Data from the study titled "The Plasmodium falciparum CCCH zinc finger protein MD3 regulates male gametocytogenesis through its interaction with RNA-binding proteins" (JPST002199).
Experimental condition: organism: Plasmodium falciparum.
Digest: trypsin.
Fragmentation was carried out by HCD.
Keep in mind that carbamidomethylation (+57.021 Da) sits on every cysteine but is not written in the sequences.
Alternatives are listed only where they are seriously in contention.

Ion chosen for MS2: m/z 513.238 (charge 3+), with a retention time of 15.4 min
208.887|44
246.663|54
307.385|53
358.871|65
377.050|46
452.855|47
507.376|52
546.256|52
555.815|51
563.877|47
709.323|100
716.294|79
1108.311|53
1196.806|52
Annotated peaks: 546.256 is y(4), 709.323 is y(5), 716.294 is b(6)
Top hit: RNDESNIYENQR (90%)
Theoretical neutral mass: 1536.6917 Da | Explained intensity: 29% | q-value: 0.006 | Order not shown by the fragments: R1-N6, E9-R12